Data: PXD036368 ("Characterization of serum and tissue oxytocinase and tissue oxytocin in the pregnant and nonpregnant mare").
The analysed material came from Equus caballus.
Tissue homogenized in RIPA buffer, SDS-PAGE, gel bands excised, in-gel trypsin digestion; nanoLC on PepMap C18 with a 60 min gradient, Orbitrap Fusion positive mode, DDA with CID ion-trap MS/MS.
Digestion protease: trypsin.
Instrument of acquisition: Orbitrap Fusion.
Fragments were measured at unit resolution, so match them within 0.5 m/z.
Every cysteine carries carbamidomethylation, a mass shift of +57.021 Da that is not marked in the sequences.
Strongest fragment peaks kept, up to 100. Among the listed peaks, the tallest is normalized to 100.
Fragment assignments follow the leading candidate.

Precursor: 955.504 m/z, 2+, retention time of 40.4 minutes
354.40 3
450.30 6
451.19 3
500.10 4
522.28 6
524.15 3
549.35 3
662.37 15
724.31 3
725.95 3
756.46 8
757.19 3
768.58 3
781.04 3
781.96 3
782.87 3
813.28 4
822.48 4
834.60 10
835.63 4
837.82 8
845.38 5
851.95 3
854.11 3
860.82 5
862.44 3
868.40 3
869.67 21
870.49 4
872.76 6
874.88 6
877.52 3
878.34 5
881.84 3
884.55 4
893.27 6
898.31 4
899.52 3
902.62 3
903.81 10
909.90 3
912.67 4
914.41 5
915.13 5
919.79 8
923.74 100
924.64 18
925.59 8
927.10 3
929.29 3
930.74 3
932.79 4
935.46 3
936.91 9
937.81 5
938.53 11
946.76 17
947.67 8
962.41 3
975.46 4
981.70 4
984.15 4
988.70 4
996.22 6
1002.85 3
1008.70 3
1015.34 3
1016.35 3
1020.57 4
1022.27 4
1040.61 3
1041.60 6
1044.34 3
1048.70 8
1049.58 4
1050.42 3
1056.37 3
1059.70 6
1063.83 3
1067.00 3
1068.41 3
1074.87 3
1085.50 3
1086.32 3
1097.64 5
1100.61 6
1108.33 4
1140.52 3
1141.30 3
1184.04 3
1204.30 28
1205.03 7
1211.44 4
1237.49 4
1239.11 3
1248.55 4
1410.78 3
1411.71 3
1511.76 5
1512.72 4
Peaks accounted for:
450.30,y3
549.35,y4
662.37,y5
756.46,y13^2+
834.60,y7
835.63,y7 13C
845.38,b8-17
862.44,b8
869.67,y15^2+
946.76,p-18^2+
947.67,y8
1048.70,y9
1049.58,y9 13C
1410.78,y12
1411.71,y12 13C
Top candidate: GDIITNTM[Oxidation]TLGDIVFKR
Confidence: confident, 99%
Modifications: oxidation on M8
Chemical formula: C83H140N22O27S
Theoretical neutral mass: 1908.9979 Da
Backbone bonds with an ion: 9 of 16
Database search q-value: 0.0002
Species: Equus caballus
Neutral mass: 1908.993 Da
Order not shown by the fragments: G1-D2, N6-M8, G11-D12, F15-R17